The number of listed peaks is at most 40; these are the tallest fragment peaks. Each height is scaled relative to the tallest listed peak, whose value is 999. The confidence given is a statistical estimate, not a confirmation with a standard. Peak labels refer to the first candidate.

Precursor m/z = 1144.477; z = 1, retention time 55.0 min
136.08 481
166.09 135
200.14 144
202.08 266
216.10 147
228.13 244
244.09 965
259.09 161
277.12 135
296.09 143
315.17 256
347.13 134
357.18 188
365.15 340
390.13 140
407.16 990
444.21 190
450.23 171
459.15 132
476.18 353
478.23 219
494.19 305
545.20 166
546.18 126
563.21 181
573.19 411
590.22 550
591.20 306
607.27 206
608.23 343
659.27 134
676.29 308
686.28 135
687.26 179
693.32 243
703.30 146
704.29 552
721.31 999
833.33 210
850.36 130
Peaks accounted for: 721.31 (b6), 407.16 (b3), 244.09 (b2), 704.29 (b6-NH3), 590.22 (b5-H2O), 136.08 (imm. Y), 476.18 (b4-H2O), 608.23 (b5), 365.15 (int. YSN), 591.20 (b5-NH3), 494.19 (b4), 202.08 (int. SN), 315.17 (int. SNI), 228.13 (int. NI), 693.32 (a6), 478.23 (int. YSNI), 833.33 (b7-NH3), 444.21 (int. SNIE), 357.18 (int. NIE), 259.09 (int. EE), 216.10 (a2), 703.30 (b6-H2O), 200.14 (int. NI-CO), 166.09 (y1), 277.12 (y2-H2O), 347.13 (int. YSN-H2O), 850.36 (b7)
Suggested sequence: NEYSNIEEF (99%)
Formula: C50H69N11O20
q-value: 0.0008
Neutral mass: 1143.470 Da
Order not fixed by the main ion series: N1-E2

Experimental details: Sample from Homo sapiens. W6/32 immunoprecipitation of MHC class I from CHAPS lysates, TFA elution, split onto C18 Sep-Pak with 5/20/35/50% ACN or sequential elution, C18 desalting; nanoLC (EASY-nLC 1200, C18-AQ, 44 min) on Orbitrap Exploris 480 / Q Exactive, DDA. Recorded for this sample: strain: LP-1; material: cell line MHC class I immunopeptides; extract: 35% acetonitrile C18 elution. These are peptides measured without any protease digest. How were the ions fragmented? By HCD.